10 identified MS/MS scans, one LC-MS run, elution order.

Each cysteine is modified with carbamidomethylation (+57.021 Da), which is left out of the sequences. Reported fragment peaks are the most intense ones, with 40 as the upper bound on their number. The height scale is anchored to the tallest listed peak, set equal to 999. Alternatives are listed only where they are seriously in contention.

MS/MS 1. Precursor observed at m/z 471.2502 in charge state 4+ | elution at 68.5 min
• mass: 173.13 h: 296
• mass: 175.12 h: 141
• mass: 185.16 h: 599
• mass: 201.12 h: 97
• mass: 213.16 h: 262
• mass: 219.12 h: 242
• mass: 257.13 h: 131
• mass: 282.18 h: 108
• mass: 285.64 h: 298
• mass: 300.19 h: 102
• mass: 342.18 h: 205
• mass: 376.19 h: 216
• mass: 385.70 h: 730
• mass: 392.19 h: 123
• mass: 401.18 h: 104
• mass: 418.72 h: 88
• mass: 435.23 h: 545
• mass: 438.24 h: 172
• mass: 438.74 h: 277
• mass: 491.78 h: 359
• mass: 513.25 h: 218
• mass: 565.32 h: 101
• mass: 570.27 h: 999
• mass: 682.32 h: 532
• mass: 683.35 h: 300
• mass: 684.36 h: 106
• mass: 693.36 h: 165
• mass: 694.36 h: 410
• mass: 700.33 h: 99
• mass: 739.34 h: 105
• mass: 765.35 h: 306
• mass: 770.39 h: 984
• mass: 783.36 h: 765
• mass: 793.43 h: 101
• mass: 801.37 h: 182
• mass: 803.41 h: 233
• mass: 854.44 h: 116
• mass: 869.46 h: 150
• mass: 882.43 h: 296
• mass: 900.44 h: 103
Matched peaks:
570.27	y5+
770.39	y7+
783.36	b7-H2O+
385.70	y7++
185.16	VL-CO internal
435.23	y8++
682.32	b6-H2O+
491.78	y9++
285.64	y5++
173.13	TV-CO internal
882.43	b8-H2O+
213.16	VL internal
513.25	y4+
376.19	y3+
342.18	y6++
801.37	b7+
438.24	b4-H2O+
869.46	y8+
175.12	y1+
257.13	y4++
392.19	b7-H2O++
854.44	b16++
282.18	LVS-H2O internal
401.18	RED internal
900.44	b8+
300.19	LVS internal
700.33	b6+
201.12	TV internal
Possible identities: {"EAVREDTVLVSIGHSNR": "confident"}
PTMs: none | Calculated monoisotopic mass: 1880.9704 Da | Matched intensity: 79% | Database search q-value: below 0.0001 | Protein match: Cysteine desulfurase (ENJ61_02880, A0A7C5L2T9) | Residues whose order the peaks leave open: E1-D6, S15-N16

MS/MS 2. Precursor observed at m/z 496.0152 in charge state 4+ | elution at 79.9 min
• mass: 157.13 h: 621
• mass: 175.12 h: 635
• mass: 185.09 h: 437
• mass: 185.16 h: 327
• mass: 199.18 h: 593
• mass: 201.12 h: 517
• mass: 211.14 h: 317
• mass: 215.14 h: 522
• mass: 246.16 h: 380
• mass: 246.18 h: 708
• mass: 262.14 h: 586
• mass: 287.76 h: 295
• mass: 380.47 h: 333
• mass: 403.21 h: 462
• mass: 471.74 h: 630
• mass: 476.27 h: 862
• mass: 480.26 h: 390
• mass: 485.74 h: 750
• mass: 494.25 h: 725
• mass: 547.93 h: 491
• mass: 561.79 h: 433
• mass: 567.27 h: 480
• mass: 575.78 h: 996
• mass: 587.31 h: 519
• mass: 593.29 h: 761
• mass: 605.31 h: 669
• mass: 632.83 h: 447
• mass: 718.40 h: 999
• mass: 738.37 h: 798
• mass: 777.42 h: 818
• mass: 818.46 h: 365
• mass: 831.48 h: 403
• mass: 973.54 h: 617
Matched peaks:
718.40	y6+
575.78	b9++
476.27	y4+
485.74	b8-NH3++
494.25	b8++
605.31	y5+
262.14	y2+
587.31	y5-H2O+
567.27	b9-NH3++
831.48	y7+
211.14	b2-NH3+
Possible identities: {"KVIHENEHYIIETLDK": "probable"}
PTMs: none | Calculated monoisotopic mass: 1980.0316 Da | Matched intensity: 39% | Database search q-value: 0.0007 | Protein match: Metallophosphoesterase TT1561-like domain-containing protein (aq_1956, O67769) | Residues whose order the peaks leave open: K1-H8, T13-L14, D15-K16

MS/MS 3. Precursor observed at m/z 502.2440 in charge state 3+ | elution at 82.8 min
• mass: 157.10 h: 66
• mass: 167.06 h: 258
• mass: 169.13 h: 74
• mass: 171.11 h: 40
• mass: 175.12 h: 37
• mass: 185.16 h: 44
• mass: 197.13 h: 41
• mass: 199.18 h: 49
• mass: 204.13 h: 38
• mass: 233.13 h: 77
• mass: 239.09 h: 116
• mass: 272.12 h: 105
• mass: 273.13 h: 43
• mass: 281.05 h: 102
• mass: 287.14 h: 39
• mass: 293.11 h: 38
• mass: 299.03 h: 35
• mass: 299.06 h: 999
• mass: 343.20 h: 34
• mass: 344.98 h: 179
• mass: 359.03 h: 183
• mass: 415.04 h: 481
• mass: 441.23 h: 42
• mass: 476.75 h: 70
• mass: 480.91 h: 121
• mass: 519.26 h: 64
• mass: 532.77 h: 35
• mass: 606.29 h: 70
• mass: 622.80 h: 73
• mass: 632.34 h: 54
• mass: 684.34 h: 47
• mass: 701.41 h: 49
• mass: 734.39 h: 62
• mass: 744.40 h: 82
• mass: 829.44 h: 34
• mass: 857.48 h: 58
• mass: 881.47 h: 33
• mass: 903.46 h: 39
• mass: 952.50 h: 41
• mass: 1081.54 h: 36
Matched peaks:
480.91	precursor-CH4SO+++
233.13	a2+
622.80	y10++
476.75	y8++
606.29	y5+
734.39	y6+
441.23	y7++
197.13	b2-CH4SO+
952.50	y8+
1081.54	y9+
881.47	y7+
Possible identities: {"M[Oxidation]LYEAFKECGIK": "probable"}
PTMs: oxidation on M1 | Calculated monoisotopic mass: 1503.7102 Da | Matched intensity: 16% | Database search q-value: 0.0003 | Protein match: Succinyl-CoA ligase beta subunit (sucC1, O67330) | Residues whose order the peaks leave open: M1-L2, E8-K12

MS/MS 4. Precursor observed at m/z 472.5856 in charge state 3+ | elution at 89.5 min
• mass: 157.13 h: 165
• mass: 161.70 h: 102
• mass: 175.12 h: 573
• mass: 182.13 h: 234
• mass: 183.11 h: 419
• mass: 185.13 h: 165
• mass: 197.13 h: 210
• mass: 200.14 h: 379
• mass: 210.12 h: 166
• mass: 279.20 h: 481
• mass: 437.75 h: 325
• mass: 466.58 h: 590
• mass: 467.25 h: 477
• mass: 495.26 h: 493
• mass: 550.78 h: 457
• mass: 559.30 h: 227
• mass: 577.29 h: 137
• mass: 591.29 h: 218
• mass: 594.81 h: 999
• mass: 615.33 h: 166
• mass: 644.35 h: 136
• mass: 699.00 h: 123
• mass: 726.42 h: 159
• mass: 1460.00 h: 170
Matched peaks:
594.81	y10++
466.58	precursor-H2O+++
175.12	y1+
495.26	y8++
279.20	y4++
550.78	y9-NH3++
200.14	a2+
437.75	y7++
559.30	y9++
210.12	b2-H2O+
726.42	y6-NH3+
644.35	y11++
Possible identities: {"QVAQDMADILRR": "confident"}
PTMs: none | Calculated monoisotopic mass: 1414.7351 Da | Matched intensity: 66% | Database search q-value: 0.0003 | Protein match: Fructose-1,6-bisphosphate aldolase/phosphatase (fbp, O67659) | Residues whose order the peaks leave open: M6-D8, I9-R11

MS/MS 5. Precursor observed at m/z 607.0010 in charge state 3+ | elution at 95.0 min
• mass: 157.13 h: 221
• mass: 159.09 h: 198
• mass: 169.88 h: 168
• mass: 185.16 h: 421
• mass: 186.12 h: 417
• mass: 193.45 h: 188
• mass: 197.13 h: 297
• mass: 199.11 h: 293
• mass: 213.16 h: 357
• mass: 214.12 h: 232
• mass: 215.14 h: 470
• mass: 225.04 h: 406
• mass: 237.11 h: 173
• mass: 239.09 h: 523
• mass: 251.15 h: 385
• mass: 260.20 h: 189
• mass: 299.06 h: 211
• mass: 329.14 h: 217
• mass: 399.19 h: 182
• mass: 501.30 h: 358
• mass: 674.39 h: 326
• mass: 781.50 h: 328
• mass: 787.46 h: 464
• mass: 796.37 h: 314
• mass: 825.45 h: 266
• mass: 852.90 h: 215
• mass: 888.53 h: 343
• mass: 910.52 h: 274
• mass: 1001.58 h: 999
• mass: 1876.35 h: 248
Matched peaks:
251.15	b2+
781.50	y7+
796.37	b7+
910.52	y8+
260.20	y2+
Possible identities: {"IHCTNLGLETLHVAIK": "probable"}
PTMs: only the fixed ones | Calculated monoisotopic mass: 1817.9822 Da | Matched intensity: 15% | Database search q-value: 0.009 | Protein match: Iron-sulfur cluster assembly scaffold protein IscU (iscU, O67045) | Residues whose order the peaks leave open: I1-H2, C3-G7, T10-A14, I15-K16

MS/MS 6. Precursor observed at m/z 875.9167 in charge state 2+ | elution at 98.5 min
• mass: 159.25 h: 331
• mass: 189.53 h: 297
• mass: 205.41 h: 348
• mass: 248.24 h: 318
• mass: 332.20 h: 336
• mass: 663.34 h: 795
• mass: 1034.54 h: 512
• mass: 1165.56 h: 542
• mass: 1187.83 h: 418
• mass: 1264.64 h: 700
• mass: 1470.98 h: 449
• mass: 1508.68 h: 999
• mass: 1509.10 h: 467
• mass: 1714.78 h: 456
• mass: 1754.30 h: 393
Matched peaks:
1508.68	y12+
663.34	y5+
1264.64	y10+
1165.56	y9+
Possible identities: {"NKDEVMEELPEYVR": "probable"}
PTMs: none | Calculated monoisotopic mass: 1749.8244 Da | Matched intensity: 41% | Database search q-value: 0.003 | Protein match: Lon protease (lon, O66605) | Residues whose order the peaks leave open: N1-K2, D3-E4, M6-L9, P10-R14

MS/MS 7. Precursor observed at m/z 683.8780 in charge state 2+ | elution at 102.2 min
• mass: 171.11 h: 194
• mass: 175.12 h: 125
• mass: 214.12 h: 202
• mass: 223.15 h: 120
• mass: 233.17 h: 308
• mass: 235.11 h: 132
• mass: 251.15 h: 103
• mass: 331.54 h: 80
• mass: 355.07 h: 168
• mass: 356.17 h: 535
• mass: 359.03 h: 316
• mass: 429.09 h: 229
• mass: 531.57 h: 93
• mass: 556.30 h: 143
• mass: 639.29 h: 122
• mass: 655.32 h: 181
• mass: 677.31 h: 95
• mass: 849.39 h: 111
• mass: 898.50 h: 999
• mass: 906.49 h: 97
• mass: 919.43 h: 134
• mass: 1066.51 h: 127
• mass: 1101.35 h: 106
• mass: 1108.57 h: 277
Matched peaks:
898.50	y8+
356.17	b3+
175.12	y1+
Possible identities: {"FAHLPVILGEDR": "probable"}
PTMs: none | Calculated monoisotopic mass: 1365.7405 Da | Matched intensity: 33% | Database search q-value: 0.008 | Protein match: Glutamate--tRNA ligase (gltX, O67271) | Residues whose order the peaks leave open: F1-H3, P5-D11

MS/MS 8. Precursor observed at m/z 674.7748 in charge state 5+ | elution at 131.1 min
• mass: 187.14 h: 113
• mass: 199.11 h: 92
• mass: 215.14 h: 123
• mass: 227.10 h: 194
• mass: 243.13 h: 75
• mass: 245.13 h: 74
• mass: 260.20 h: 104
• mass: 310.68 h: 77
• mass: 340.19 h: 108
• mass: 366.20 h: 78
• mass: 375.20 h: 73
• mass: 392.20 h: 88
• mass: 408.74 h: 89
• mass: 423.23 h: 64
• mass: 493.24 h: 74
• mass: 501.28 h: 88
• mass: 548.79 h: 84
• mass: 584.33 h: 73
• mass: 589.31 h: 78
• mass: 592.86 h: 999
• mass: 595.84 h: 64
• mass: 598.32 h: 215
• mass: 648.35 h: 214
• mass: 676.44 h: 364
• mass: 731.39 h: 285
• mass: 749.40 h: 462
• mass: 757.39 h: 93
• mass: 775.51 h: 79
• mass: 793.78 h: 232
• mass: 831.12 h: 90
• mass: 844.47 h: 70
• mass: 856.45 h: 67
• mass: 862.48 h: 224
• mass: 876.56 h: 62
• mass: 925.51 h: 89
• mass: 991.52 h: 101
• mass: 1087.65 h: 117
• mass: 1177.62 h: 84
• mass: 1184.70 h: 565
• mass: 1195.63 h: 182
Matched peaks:
592.86	y11++
1184.70	y11+
749.40	b7+
676.44	y6+
731.39	b7-H2O+
793.78	y22+++
862.48	b8+
648.35	b6+
227.10	EP internal
215.14	TI internal
1087.65	y10+
187.14	TI-CO internal
340.19	IEP internal
260.20	y2+
991.52	b9+
199.11	EP-CO internal
392.20	PFF internal
501.28	b5+
775.51	y7+
366.20	b7-H2O++
243.13	IE internal
493.24	PFFT internal
245.13	PF internal
375.20	b7++
844.47	b8-H2O+
423.23	b8-NH3++
876.56	y8+
Possible identities: {"AGKPFFTIEPEIVDKDGNKVPPNTVGFLVIK": "probable"}
PTMs: none | Calculated monoisotopic mass: 3368.8384 Da | Matched intensity: 80% | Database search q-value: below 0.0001 | Protein match: Propionate--CoA ligase (acs, O67872) | Residues whose order the peaks leave open: A1-F5, P10-V20, P22-N23, G26-V29, I30-K31

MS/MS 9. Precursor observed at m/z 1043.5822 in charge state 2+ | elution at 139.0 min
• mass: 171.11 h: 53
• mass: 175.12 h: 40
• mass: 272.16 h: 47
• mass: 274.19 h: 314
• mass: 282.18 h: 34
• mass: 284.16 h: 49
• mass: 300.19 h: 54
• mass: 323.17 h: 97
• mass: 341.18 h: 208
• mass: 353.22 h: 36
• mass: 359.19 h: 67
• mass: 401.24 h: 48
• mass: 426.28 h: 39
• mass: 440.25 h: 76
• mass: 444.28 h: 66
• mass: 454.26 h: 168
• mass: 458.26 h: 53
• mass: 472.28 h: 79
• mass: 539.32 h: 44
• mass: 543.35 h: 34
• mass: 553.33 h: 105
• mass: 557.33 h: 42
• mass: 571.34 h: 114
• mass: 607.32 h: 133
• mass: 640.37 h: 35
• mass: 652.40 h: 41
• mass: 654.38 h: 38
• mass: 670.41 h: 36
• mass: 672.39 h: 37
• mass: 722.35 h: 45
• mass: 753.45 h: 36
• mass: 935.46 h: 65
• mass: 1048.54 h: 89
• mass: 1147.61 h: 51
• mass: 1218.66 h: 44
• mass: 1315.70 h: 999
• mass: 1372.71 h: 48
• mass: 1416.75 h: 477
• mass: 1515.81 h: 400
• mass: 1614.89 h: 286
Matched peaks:
1315.70	y12+
1416.75	y13+
1515.81	y14+
274.19	y2+
1614.89	y15+
341.18	b4-H2O+
454.26	b5-H2O+
607.32	y5+
571.34	b6+
553.33	b6-H2O+
1048.54	y9+
472.28	b5+
359.19	b4+
444.28	a5+
935.46	y8+
300.19	SIV internal
171.11	b2+
1147.61	y10+
401.24	TSIV internal
272.16	b3+
722.35	y6+
652.40	b7-H2O+
175.12	y1+
670.41	b7+
753.45	b8-H2O+
543.35	a6+
282.18	SIV-H2O internal
Possible identities: {"GITSIVVTPAVINVDFADVR": "confident"}
PTMs: none | Calculated monoisotopic mass: 2085.1470 Da | Matched intensity: 86% | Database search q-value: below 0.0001 | Protein match: Cell division protein FtsZ (ftsZ, O66809) | Residues whose order the peaks leave open: G1-I2, P9-A10, N13-V14, F16-D18

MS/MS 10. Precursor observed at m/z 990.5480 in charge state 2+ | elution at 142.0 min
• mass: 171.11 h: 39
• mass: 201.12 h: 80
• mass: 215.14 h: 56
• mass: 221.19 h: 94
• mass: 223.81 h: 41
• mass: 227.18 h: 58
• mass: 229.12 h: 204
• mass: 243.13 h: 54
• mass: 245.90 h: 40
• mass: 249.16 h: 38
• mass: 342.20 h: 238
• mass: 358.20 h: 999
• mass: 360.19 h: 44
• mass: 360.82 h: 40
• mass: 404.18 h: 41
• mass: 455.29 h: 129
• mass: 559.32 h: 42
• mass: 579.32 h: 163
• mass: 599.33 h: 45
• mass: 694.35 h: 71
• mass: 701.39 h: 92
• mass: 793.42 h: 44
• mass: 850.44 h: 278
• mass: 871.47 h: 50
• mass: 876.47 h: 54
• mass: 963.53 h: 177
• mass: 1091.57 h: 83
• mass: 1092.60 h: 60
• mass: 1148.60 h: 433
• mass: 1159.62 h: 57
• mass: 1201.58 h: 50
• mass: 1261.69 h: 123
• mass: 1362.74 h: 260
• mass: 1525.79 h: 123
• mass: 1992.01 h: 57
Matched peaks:
1148.60	y11+
850.44	y8+
1362.74	y13+
342.20	b3+
229.12	b2+
963.53	y9+
579.32	y5+
455.29	b4+
1261.69	y12+
1525.79	y14+
701.39	b6-H2O+
1091.57	y10+
201.12	a2+
694.35	y6+
227.18	LI internal
215.14	TI internal
793.42	y7+
171.11	IG internal
Possible identities: {"DLILYTIGQIGVDGALYR": "confident"}
PTMs: none | Calculated monoisotopic mass: 1979.0728 Da | Matched intensity: 59% | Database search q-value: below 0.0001 | Protein match: 3-isopropylmalate dehydratase large subunit (leuC, O67078) | Residues whose order the peaks leave open: D1-L2, G14-R18

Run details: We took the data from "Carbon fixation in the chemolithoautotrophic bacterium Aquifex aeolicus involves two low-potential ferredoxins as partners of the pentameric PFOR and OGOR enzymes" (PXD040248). Species: Aquifex aeolicus. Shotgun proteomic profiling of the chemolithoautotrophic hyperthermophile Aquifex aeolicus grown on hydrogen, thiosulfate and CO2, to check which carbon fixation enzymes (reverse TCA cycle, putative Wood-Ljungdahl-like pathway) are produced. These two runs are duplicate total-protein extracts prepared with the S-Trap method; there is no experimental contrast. Proteins were subjected to digestion with trypsin. Instrument = Q Exactive; fragmentation = HCD.